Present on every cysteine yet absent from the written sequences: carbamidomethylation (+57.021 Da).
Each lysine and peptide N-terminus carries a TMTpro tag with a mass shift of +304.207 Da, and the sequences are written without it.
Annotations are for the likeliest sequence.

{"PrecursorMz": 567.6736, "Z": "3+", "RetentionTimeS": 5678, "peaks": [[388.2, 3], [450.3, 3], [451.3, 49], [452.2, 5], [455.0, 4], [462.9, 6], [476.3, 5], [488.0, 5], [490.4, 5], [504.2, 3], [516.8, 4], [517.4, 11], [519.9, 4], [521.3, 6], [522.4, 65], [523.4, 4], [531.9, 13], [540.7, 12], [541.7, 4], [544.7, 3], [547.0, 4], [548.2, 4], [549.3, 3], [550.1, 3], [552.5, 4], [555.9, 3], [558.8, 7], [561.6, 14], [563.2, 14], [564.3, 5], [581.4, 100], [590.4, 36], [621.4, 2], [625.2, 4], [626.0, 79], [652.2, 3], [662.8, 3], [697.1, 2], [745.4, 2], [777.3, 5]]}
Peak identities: 451.3 is y1+, 452.2 is y1+ 13C, 563.2 is b2+, 626.0 is b8++
Top hit: EETLFNVIK
Probability: 95%
Chemical formula: C66[13C]14H131N13[15N]4O22; Intensity explained: 29%; Order not shown by the fragments: E1-E2, T3-I8

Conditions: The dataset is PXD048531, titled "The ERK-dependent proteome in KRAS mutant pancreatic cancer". Source organism: Homo sapiens. Digestion protease: trypsin. Spectra were recorded on Orbitrap Fusion Lumos using CID fragmentation. MS2 resolution: low (0.5 m/z tolerance).